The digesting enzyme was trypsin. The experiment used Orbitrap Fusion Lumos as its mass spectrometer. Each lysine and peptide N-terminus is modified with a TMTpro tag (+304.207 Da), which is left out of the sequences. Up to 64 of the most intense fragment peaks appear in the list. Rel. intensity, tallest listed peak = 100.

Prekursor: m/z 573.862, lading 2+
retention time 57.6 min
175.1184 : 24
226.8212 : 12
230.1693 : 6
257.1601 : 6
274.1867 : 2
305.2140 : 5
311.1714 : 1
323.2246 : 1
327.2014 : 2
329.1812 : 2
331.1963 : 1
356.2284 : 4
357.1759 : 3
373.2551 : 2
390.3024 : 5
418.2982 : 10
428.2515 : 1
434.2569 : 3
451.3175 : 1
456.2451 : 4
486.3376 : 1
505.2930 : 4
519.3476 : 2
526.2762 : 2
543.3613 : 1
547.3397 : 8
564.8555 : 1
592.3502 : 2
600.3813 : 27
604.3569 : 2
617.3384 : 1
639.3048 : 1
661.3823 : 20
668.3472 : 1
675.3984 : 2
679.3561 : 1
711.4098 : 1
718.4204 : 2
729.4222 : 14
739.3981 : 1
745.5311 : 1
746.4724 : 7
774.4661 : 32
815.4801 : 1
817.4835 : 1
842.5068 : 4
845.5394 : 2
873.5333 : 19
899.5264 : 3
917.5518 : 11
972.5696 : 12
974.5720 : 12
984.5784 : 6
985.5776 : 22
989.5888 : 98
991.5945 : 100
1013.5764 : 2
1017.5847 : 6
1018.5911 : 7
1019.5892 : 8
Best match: IEGGIVVR (confidence 99%)
PTMs: only the fixed ones
Calculated monoisotopic mass: 1145.7093 Da
Matched intensity: 37%
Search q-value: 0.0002
Observed mass: 1145.709 Da
Stretches of unproven order: none
Assigned peaks:
175.1184 : 24 (y1)
226.8212 : 12 (unknown)
230.1693 : 6 (unknown)
257.1601 : 6 (y2-NH3)
274.1867 : 2 (y2)
305.2140 : 5 (intact tag)
311.1714 : 1 (unknown)
323.2246 : 1 (unknown)
327.2014 : 2 (int GGIV)
329.1812 : 2 (unknown)
331.1963 : 1 (unknown)
356.2284 : 4 (y3-NH3)
357.1759 : 3 (int EGGI)
373.2551 : 2 (y3)
390.3024 : 5 (a1)
418.2982 : 10 (b1)
428.2515 : 1 (unknown)
434.2569 : 3 (unknown)
451.3175 : 1 (unknown)
456.2451 : 4 (unknown)
486.3376 : 1 (y4)
505.2930 : 4 (unknown)
519.3476 : 2 (a2)
526.2762 : 2 (unknown)
543.3613 : 1 (y5)
547.3397 : 8 (b2)
564.8555 : 1 (parent-H2O++)
592.3502 : 2 (unknown)
600.3813 : 27 (y6)
604.3569 : 2 (b3)
617.3384 : 1 (unknown)
639.3048 : 1 (unknown)
661.3823 : 20 (b4)
668.3472 : 1 (unknown)
675.3984 : 2 (unknown)
679.3561 : 1 (unknown)
711.4098 : 1 (y7-H2O)
718.4204 : 2 (unknown)
729.4222 : 14 (y7)
739.3981 : 1 (unknown)
745.5311 : 1 (unknown)
746.4724 : 7 (a5)
774.4661 : 32 (b5)
815.4801 : 1 (unknown)
817.4835 : 1 (unknown)
842.5068 : 4 (unknown)
845.5394 : 2 (a6)
873.5333 : 19 (b6)
899.5264 : 3 (unknown)
917.5518 : 11 (unknown)
972.5696 : 12 (unknown)
974.5720 : 12 (unknown)
984.5784 : 6 (unknown)
985.5776 : 22 (unknown)
989.5888 : 98 (unknown)
991.5945 : 100 (unknown)
1013.5764 : 2 (unknown)
1017.5847 : 6 (unknown)
1018.5911 : 7 (unknown)
1019.5892 : 8 (unknown)